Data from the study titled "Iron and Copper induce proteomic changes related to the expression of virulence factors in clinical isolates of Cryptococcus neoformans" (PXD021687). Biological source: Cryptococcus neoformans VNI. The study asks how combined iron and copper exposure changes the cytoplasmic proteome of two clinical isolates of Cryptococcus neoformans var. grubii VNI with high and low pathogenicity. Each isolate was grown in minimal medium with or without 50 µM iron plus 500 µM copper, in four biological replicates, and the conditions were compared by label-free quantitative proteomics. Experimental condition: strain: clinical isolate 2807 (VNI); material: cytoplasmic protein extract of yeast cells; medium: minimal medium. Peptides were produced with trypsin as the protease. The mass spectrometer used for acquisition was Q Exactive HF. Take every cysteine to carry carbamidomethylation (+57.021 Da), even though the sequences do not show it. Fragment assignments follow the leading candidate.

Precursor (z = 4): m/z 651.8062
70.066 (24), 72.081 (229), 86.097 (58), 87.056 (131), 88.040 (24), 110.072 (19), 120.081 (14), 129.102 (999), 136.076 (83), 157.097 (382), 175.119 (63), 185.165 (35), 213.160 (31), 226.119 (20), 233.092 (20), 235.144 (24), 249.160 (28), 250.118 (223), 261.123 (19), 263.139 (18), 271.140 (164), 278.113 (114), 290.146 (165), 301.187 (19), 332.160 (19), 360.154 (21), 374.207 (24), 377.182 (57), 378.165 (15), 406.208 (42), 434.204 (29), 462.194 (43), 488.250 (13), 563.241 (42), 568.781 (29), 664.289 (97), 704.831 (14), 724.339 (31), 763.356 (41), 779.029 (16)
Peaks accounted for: 175.119 y1+ +R, 290.146 y2+ +D, 462.194 y4+ +GD, 563.241 y5+ +T, 664.289 y6+ +T, 763.356 y7+ +V, 568.781 y10++ +PYI, 724.339 y19+++, 157.097 b2+ +GV, 271.140 b3+ +N, 434.204 b4+ +Y, 129.102 a2+, 406.208 a4+, 185.165 int(IV-CO), 213.160 int(IV), 235.144 int(YV-CO), 250.118 int(NY-CO), 261.123 int(PY), 263.139 int(YV), 278.113 int(NY), 374.207 int(PYI), 377.182 int(VNY), 378.165 int(YVD), 70.066 P immonium, 72.081 V immonium, 86.097 L/I immonium, 87.056 N immonium, 88.040 D immonium, 110.072 H immonium, 136.076 Y immonium
Possible sequences:
#1 GVNYVDYYHGGDKPYIVTTGDDR: highly likely
Mods: none | Precursor mass error: +1.1 ppm | Bonds covered: 10 of 22 | From protein: Coatomer subunit beta' (CNAG_04074, J9VLV1) | Location: 187-209 | Species: Cryptococcus neoformans | Observed mass: 2603.196 Da | Order not fixed by the main ion series: G1-V2, V5-K13, P14-I16, G20-D21